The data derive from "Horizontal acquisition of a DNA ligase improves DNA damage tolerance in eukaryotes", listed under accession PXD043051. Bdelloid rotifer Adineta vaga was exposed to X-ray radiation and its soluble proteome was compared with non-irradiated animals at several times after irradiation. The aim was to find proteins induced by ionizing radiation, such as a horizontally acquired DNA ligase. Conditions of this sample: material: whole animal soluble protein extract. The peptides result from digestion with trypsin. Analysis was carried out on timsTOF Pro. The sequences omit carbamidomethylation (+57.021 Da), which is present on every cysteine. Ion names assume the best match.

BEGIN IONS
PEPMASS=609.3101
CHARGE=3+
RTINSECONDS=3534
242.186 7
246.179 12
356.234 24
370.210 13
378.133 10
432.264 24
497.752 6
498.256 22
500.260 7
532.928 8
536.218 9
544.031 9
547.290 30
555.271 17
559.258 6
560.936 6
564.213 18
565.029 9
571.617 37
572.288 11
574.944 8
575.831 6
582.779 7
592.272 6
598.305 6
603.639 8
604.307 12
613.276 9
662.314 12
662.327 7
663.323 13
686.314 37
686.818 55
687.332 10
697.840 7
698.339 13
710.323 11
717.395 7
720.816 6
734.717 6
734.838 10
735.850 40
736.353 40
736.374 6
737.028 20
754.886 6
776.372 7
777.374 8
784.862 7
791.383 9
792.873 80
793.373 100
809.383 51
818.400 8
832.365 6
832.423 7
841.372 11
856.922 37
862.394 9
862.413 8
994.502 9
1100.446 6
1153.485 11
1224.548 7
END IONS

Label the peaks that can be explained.
242.186 -> b2, 246.179 -> y2, 356.234 -> b3, 378.133 -> int(FDD), 432.264 -> y3, 497.752 -> y8²⁺, 500.260 -> b9-H2O²⁺, 547.290 -> y4, 555.271 -> y9²⁺, 564.213 -> int(FDDW), 571.617 -> y14³⁺, 603.639 -> parent-NH3³⁺, 662.314 -> y5, 686.314 -> y11²⁺, 686.818 -> y11²⁺ 13C, 697.840 -> b12²⁺, 698.339 -> b12²⁺ 13C, 717.395 -> b6, 735.850 -> y12²⁺, 736.353 -> y12²⁺ 13C, 791.383 -> y6-H2O, 792.873 -> y13²⁺, 793.373 -> y13²⁺ 13C, 809.383 -> y6, 832.423 -> b7, 856.922 -> y14²⁺, 994.502 -> y8, 1224.548 -> y10

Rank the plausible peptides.
LKNVFDDGKFDDWVK
How sure: 99%